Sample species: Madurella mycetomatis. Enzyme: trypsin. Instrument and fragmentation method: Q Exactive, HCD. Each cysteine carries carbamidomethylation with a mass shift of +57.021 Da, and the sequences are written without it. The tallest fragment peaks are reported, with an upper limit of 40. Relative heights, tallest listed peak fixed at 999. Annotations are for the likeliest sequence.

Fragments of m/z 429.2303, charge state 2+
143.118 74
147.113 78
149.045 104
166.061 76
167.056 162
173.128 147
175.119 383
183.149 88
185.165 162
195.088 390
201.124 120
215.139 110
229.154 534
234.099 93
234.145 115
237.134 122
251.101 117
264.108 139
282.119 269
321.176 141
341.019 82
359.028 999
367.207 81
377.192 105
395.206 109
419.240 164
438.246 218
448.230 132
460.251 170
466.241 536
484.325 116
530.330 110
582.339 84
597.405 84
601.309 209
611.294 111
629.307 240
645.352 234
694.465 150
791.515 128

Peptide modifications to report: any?
None to report.

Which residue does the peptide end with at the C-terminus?
Proline (P).

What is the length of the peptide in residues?
8 amino acid residues.

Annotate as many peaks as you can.
* 195.09 = b2
* 229.15 = y2
* 264.11 = b3-18
* 282.12 = b3
* 367.21 = a4
* 377.19 = b4-18
* 395.21 = b4
* 438.25 = a5
* 448.23 = b5-18
* 466.24 = b5
* 601.31 = a6
* 611.29 = b6-18
* 629.31 = b6
* 645.35 = y6-18

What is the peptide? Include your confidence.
{"HGSLAYLP": "98%"}